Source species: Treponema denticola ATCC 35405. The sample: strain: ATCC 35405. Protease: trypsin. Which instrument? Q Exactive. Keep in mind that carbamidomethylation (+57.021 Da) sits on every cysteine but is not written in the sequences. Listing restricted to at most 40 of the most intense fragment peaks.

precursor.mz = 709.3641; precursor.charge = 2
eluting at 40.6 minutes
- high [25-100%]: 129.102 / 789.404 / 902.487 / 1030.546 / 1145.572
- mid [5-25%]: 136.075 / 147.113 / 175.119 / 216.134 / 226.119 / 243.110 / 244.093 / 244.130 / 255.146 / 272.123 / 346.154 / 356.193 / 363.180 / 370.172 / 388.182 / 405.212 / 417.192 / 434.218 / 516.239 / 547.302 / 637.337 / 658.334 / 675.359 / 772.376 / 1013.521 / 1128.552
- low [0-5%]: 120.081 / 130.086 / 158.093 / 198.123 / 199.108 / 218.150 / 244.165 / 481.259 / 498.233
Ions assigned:
y1: 175.119
y3: 363.180
y4: 434.218
y5: 547.302
y6: 675.359
y7: 789.404
y8: 902.487
y9: 1030.546
y10: 1145.572
y11^2+: 637.337
b4: 388.182
b5: 516.239
y1-NH3: 158.093
y3-NH3: 346.154
y4-NH3: 417.192
y6-NH3: 658.334
y7-NH3: 772.376
y9-NH3: 1013.521
y10-NH3: 1128.552
b3-H2O: 255.146
b4-H2O: 370.172
b5-H2O: 498.233
int(SK-H2O): 198.123
int(SK): 216.134
int(NQ): 243.110
int(DQ): 244.093
int(KD): 244.130
int(QIN): 356.193
Leading candidate: GSKDQINQLAGMR
Reliability: near certain, 99%
PTMs: none; Formula: C57H100N20O20S; Precursor error: -0.5 ppm; Explained intensity: 71%; Cleavages seen: 10 of 12; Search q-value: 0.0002; From protein: DNA-directed RNA polymerase subunit beta' (rpoC, Q73JJ8); Location: 701-713; Protein's organism: Treponema denticola; Stretches of unproven order: G1-S2, G11-M12